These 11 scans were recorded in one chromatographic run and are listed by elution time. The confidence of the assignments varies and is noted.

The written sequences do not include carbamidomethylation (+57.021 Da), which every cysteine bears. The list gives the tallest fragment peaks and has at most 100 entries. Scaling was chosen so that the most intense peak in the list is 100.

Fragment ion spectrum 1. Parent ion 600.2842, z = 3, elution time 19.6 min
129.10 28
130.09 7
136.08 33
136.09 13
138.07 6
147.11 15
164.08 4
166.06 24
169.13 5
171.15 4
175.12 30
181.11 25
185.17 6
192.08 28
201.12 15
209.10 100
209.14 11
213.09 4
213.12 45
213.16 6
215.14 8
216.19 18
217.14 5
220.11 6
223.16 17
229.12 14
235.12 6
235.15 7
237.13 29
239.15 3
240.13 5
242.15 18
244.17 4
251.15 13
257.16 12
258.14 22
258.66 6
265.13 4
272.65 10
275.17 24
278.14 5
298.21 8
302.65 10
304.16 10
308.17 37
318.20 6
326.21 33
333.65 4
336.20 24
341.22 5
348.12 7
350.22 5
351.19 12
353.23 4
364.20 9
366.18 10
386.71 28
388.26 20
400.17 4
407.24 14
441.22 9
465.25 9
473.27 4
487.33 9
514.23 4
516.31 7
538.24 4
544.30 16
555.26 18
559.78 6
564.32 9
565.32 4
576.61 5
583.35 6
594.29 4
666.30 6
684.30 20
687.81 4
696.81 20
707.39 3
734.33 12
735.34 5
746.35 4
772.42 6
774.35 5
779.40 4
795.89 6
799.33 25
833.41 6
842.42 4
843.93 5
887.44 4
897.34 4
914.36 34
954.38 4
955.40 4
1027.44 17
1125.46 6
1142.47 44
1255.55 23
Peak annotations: y1 175.12; a2 181.11; int(ID-CO) 201.12; b2 209.10; int(HV-CO) 209.14; int(HI-CO) 223.16; int(ID) 229.12; int(HV) 237.13; int(HI) 251.15; b5 2+ 272.65; y4 2+ 278.14; y2 304.16; b3 308.17; y5-H2O 2+ 333.65; int(HVV) 336.20; int(HID) 366.18; b7 2+ 386.71; y6 2+ 400.17; b4 407.24; y3 441.22; int(VHID) 465.25; y8 2+ 514.23; a5 516.31; y4-NH3 538.24; b5 544.30; y4 555.26; p-H2O 3+ 594.29; y5 684.30; y11-H2O 2+ 687.81; y11 2+ 696.81; y12 2+ 746.35; y6 799.33; y7-NH3 897.34; y7 914.36; y8 1027.44; y9 1142.47; y10 1255.55
Call: AHVVHIDIDDENHER, probability 0.90
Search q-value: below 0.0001
Measured neutral mass: 1797.831 Da

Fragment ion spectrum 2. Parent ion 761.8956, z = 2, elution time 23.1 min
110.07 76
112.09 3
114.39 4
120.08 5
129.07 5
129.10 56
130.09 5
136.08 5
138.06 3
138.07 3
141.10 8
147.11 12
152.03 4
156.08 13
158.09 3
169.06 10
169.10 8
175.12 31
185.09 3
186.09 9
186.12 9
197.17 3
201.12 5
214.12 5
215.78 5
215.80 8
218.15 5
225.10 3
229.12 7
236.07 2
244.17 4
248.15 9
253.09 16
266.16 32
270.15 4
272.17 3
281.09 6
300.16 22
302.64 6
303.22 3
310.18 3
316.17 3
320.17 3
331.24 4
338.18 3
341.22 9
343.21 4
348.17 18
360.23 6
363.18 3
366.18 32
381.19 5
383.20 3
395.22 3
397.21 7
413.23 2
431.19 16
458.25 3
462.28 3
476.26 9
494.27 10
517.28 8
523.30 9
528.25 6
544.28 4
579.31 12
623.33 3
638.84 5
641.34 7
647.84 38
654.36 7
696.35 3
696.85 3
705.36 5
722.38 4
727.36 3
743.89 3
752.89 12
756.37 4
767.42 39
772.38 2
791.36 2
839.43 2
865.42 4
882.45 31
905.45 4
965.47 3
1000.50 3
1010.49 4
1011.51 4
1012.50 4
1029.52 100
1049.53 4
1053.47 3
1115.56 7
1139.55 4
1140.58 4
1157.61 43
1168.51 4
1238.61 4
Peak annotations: imm. H 110.07; imm. R-NH3 112.09; imm. F 120.08; imm. Y 136.08; y1-NH3 158.09; y1 175.12; int(GK) 186.12; a2 201.12; int(DH-CO) 225.10; b2 229.12; int(DH) 253.09; int(HK) 266.16; y2 303.22; a3 338.18; y3-NH3 343.21; b3-H2O 348.17; y3 360.23; b3 366.18; int(DHK) 381.19; int(HKF) 413.23; b4-H2O 476.26; b4 494.27; y4 523.30; int(DHKF) 528.25; y9 2+ 579.31; b5-H2O 623.33; y10-H2O 2+ 638.84; b5 641.34; y10 2+ 647.84; y11-H2O 2+ 696.35; y11-H2O 2+ 13C 696.85; y11 2+ 705.36; p-H2O 2+ 752.89; b6 756.37; y6 767.42; y7-NH3 865.42; y7 882.45; b8 1000.50; y8-H2O 1011.51; y8-NH3 1012.50; y8 1029.52; y9-NH3 1140.58; y9 1157.61
Call: LDHKFDLMYGKR, probability 0.99
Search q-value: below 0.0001
Measured neutral mass: 1521.777 Da

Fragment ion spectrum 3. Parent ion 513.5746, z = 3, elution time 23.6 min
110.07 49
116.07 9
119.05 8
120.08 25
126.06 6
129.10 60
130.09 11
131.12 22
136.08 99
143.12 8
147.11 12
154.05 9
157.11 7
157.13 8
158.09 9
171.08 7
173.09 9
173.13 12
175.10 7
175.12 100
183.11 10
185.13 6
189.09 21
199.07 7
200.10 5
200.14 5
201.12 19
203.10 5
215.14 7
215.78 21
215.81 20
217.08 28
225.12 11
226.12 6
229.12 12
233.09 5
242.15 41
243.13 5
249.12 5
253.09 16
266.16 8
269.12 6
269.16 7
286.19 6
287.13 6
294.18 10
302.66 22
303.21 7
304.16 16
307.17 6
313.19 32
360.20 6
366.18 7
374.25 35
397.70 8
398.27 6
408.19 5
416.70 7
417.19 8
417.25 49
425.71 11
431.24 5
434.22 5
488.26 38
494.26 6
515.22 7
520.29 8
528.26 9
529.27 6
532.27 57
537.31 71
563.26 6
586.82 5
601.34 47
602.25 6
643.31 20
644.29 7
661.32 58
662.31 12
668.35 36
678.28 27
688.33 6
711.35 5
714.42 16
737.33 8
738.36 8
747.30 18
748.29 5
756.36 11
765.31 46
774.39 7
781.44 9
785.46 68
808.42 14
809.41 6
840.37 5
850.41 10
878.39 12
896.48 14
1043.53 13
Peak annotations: imm. Y 136.08; y1-H2O 157.11; y1-NH3 158.09; y1 175.12; y2-NH3 287.13; y2 304.16; b3-NH3 417.19; y3 417.25; b3 434.22; int(NRED) 515.22; y4 532.27; b4 563.26; y5-H2O 643.31; y5-NH3 644.29; y5 661.32; b5 678.28; y11 2+ 688.33; a6 737.33; b6-H2O 747.30; b6-NH3 748.29; b6 765.31; y6 774.39; a7 850.41; b7 878.39
Call: YNREDSLEDLER, probability 0.99
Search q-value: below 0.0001
Measured neutral mass: 1537.702 Da
Another precursor seems to contribute: LDHKFDLMYAKR (3+), giving b2 229.12; y2 303.21; b3 366.18; y3 374.25; y4 537.31; y5 668.35; y6 781.44; y8 1043.53

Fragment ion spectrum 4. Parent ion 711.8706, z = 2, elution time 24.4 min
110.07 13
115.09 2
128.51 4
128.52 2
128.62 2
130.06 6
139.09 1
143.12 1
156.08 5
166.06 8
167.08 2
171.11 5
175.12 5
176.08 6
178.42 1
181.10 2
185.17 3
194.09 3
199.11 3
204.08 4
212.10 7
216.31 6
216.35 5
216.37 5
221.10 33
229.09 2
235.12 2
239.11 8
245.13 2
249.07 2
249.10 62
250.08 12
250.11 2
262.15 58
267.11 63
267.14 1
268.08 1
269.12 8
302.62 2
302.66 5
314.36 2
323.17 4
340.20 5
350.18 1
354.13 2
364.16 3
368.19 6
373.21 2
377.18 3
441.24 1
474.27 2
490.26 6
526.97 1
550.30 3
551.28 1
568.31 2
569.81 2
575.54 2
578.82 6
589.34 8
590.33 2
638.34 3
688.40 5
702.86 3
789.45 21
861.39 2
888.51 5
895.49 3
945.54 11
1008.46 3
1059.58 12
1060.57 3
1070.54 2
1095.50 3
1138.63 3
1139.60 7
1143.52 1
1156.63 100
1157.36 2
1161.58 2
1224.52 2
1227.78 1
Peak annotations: imm. H 110.07; y1 175.12; int(PN) 212.10; int(HP) 235.12; a2 239.11; y2-NH3 245.13; b2-H2O 249.10; y2 262.15; b2 267.11; int(PNG) 269.12; b3 364.16; int(PNGV) 368.19; y3 377.18; y4 490.26; int(PNGVTV) 568.31; y11-H2O 2+ 569.81; y11 2+ 578.82; y5 589.34; y12-H2O 2+ 638.34; y6 688.40; p-H2O 2+ 702.86; y7 789.45; y8 888.51; y9 945.54; y10 1059.58; y11-H2O 1138.63; y11-NH3 1139.60; y11 1156.63
Call: EHPNGVTVVLDSR, probability 0.99
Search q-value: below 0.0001
Measured neutral mass: 1421.727 Da

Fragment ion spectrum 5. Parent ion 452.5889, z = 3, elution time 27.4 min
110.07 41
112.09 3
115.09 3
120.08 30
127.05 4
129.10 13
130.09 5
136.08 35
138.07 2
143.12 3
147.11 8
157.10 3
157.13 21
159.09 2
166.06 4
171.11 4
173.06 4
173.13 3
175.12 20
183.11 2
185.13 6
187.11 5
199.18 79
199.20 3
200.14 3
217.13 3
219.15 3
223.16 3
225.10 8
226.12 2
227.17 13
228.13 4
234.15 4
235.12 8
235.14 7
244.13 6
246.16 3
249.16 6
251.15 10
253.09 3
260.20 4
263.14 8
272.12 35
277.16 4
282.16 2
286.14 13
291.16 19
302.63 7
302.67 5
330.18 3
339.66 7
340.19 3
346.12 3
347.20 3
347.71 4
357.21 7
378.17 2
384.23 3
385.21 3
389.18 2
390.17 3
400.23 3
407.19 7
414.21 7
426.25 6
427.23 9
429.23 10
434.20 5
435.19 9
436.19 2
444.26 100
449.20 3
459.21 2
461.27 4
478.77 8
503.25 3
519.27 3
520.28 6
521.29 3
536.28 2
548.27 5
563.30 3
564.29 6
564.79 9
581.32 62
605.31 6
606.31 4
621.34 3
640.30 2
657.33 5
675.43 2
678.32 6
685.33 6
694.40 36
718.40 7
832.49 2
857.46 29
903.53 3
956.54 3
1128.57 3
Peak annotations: -
Call: no confident match
Measured neutral mass: 1354.745 Da

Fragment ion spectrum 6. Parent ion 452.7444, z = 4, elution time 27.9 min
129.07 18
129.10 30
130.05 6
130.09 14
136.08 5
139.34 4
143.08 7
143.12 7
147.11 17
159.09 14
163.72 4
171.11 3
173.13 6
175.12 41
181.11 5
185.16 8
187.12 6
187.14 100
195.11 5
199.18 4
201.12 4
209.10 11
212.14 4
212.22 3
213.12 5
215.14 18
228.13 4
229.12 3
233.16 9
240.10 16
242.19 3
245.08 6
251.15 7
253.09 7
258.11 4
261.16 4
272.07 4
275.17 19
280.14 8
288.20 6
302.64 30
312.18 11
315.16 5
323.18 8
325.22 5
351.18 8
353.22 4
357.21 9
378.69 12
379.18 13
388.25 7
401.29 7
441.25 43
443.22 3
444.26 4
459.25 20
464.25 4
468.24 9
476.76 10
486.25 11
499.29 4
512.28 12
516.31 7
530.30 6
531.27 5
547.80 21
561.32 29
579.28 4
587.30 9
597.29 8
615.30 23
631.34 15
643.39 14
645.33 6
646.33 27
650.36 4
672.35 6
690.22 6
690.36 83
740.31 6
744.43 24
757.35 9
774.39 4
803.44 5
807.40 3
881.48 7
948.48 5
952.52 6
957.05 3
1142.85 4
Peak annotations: y1-H2O 129.10; y1-NH3 130.09; y1 147.11; y2-NH3 201.12; b2 242.19; y3 275.17; int(AAH) 280.14; int(AAAH) 351.18; b3 357.21; y4 388.25; y8 2+ 441.25; b9 2+ 464.25; b4-H2O 468.24; y9 2+ 476.76; b4 486.25; y5-NH3 499.29; y10 2+ 512.28; y5 516.31; y11 2+ 547.80; a5 587.30; b5-H2O 597.29; b5 615.30; y6 631.34; y7 744.43; y8 881.48; y9 952.52
Call: KLDEEVAAAHLDQLGAK, probability 0.99
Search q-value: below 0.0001
Measured neutral mass: 1806.948 Da

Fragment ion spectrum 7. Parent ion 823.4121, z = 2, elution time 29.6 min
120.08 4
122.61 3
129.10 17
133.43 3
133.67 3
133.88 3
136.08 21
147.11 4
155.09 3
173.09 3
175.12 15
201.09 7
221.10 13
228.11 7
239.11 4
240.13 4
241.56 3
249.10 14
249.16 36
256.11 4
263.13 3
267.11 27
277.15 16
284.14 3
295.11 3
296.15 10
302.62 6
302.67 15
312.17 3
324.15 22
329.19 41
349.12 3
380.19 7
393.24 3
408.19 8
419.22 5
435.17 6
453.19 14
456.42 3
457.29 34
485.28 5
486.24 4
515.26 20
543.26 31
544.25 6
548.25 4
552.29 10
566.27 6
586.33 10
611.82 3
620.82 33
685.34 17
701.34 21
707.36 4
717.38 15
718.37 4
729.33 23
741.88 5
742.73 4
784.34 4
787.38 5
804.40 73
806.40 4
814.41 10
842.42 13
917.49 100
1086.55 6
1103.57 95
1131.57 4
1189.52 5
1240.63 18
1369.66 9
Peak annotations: imm. Y 136.08; y1 175.12; int(EH-CO) 239.11; int(EH-H2O) 249.10; a2 249.16; int(EH) 267.11; b2 277.15; int(HW-CO) 296.15; y3-NH3 312.17; int(HW) 324.15; y3 329.19; int(LEH) 380.19; int(EHW-H2O) 435.17; int(EHW) 453.19; y4 457.29; int(MEKP) 486.24; a4 515.26; b4 543.26; y9 2+ 552.29; int(LEHW) 566.27; y5 586.33; y10 2+ 620.82; y11 2+ 685.34; a5 701.34; b5 729.33; y12 2+ 741.88; y7-NH3 787.38; y7 804.40; p-H2O 2+ 814.41; b6 842.42; y8 917.49; y9-NH3 1086.55; y9 1103.57; b9 1189.52; y10 1240.63; y11 1369.66
Call: YLEHWLSMEKPGR, probability 0.99
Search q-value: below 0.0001
Measured neutral mass: 1644.810 Da

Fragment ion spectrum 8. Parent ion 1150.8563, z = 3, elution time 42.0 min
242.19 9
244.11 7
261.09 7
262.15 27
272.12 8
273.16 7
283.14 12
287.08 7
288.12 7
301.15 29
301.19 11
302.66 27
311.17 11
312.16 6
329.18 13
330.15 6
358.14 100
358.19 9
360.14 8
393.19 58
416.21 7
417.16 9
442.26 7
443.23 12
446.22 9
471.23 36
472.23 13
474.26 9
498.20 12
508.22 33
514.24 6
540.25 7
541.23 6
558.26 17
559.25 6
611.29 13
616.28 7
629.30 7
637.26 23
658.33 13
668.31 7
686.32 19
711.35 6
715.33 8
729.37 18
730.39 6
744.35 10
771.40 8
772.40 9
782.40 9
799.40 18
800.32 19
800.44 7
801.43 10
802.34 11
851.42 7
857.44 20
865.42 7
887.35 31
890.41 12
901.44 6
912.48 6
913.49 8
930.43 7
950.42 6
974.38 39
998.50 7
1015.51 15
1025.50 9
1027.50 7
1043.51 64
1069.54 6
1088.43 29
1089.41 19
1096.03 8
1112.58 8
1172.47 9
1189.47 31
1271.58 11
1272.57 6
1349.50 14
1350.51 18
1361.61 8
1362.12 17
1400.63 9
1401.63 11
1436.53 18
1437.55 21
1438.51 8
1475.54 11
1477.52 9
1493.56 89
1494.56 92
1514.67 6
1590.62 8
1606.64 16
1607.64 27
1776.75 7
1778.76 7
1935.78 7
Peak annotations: -
Call: unidentified
Measured neutral mass: 3449.547 Da

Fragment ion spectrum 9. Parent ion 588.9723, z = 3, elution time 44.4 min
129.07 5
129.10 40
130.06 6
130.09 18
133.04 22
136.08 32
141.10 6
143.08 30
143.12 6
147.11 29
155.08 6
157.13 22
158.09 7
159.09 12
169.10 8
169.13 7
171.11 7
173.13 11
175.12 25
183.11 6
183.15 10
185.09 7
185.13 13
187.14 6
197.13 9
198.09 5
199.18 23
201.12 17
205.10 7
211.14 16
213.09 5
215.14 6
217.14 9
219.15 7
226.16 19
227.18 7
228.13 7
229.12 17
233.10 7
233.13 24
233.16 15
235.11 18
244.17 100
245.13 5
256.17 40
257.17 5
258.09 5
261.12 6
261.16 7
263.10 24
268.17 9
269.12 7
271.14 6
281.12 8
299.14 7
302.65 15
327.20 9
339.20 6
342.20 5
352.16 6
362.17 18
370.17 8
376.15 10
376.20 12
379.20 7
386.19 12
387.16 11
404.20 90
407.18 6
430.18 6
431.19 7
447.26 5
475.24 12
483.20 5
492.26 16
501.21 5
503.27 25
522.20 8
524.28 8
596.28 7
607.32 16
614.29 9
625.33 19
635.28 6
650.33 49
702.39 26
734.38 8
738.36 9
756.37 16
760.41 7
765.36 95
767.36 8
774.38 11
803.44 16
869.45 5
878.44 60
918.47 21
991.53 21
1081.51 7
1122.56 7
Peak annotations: int(AG) 129.07; y1-H2O 129.10; y1-NH3 130.09; imm. C(cam) 133.04; b2 143.08; y1 147.11; int(AL-CO) 157.13; int(AL) 185.13; int(II-CO) 199.18; int(ID-CO) 201.12; int(TM-CO) 205.10; int(MI-CO) 217.14; y2-H2O 226.16; int(II) 227.18; int(ID) 229.12; int(TM) 233.10; int(DF-CO) 235.11; y2 244.17; int(MI) 245.13; b3 256.17; int(CP) 258.09; int(DF) 263.10; b4 327.20; int(IID) 342.20; int(DFV) 362.17; y3-H2O 386.19; y3 404.20; int(FVC) 407.18; y4 503.27; int(DFVC) 522.20; b7-H2O 524.28; b8-H2O 625.33; y5 650.33; b9-H2O 756.37; y6 765.36; b9 774.38; b10-H2O 869.45; y7 878.44; y8 991.53; y9 1122.56
Call: AALAGGTTMIIDFVCPK, probability 0.99
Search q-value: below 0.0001
Measured neutral mass: 1763.895 Da

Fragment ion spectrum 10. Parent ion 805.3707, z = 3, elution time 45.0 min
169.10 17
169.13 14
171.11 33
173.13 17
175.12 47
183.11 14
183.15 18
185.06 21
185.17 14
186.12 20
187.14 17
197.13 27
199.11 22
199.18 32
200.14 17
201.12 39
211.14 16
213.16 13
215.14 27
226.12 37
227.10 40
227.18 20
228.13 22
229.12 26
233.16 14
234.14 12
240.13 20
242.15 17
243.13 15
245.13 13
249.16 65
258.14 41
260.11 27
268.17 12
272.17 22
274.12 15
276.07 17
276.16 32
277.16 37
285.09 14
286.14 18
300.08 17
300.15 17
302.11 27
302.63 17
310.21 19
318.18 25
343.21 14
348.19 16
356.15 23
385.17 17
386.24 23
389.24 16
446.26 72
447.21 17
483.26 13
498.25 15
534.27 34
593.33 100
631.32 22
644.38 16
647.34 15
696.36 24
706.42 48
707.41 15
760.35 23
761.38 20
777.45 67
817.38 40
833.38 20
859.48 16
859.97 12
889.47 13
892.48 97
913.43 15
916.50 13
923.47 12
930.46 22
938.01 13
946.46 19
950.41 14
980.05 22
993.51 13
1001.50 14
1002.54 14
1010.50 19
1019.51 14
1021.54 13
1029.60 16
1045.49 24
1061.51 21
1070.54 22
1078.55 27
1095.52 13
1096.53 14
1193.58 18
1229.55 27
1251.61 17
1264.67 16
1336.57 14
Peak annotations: b2-NH3 169.10; b2 186.12; y2-H2O 258.14; y2 276.16; int(GLD) 286.14; int(EGL) 300.15; int(IFG) 318.18; b4 386.24; y3 389.24; y4 446.26; b5-NH3 483.26; y5 593.33; y6 706.42; y7 777.45; b8 833.38; y8 892.48; b9 946.46; b10 1061.51; y9 1078.55; y10 1193.58; b12 1336.57
Call: KGSINM[+15.9949]EGLDCDWDAIFGLEK, probability 0.99
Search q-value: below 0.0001
Measured neutral mass: 2413.090 Da

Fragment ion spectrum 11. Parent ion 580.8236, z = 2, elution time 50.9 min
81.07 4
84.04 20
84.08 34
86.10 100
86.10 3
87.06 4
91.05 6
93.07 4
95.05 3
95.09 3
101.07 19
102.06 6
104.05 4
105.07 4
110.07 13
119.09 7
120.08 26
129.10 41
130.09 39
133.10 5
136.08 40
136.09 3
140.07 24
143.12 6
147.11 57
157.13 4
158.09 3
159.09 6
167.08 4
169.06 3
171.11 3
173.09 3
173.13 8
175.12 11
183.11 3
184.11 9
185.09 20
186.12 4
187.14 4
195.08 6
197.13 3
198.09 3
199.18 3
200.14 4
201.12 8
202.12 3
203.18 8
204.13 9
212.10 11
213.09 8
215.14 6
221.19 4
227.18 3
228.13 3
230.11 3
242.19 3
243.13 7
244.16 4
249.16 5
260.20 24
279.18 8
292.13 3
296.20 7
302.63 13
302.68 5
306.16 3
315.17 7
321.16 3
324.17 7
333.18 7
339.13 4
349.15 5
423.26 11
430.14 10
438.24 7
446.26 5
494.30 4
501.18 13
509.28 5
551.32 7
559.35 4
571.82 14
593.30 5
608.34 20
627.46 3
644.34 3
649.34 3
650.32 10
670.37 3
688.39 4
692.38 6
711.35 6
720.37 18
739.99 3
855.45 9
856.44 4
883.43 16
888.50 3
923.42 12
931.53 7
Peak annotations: -
Call: no confident match
Measured neutral mass: 1159.633 Da

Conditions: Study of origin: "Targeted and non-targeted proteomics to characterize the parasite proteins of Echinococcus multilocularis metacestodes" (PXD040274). organism=Echinococcus multilocularis. Sample conditions: material: metacestode vesicle tissue; method: nanoLC C18, Q Exactive, data-dependent label-free. The digesting enzyme was trypsin. Peptide fragmentation: HCD.